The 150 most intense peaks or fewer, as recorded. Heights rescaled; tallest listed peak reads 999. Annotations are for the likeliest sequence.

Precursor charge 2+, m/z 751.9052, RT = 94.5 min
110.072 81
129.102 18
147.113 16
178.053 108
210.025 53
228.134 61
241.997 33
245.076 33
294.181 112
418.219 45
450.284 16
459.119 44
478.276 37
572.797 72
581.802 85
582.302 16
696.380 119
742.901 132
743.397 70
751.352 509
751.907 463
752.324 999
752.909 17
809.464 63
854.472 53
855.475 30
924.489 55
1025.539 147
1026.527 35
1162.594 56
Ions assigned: 696.380 [y6]; 809.464 [y7]; 924.489 [y8]; 1025.539 [y9]; 1162.594 [y10]; 581.802 [y10²⁺]; 228.134 [b3]; 478.276 [b5]; 572.797 [y10-H2O²⁺]; 450.284 [a5]; 742.901 [precursor-H2O²⁺]; 751.907 [precursor²⁺]; 110.072 [immonium H]; 582.302 [y10²⁺ isotope]; 743.397 [precursor-H2O²⁺ isotope]
Call: GGLLHTDLPTVHSR
Match probability: 0.90
Elemental formula: C65H107N21O20
Mass error: -2.8 ppm
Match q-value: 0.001
From protein: Dihydroxy-acid dehydratase (ilvD, Q88CQ2)
Organism: Pseudomonas putida
Precursor neutral mass: 1501.796 Da
Residues the ladder does not order: G1-L3, P9-R14

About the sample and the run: Species of origin: Pseudomonas putida KT2440. Cells grown in M9 glucose + casamino acids to mid-log (OD580 ~1.0); whole-cell proteome trypsin digested; label-free LC-MS/MS on Agilent 1200 nanoLC with LTQ Orbitrap XL; MaxQuant/Perseus quantification. Recorded for this sample: strain: PaW85 (KT2440 isogenic); material: whole cells; genotype: wild type; medium: M9 glucose + casamino acids; time: mid-log phase. The digestion used trypsin. Source instrument: LTQ Orbitrap XL.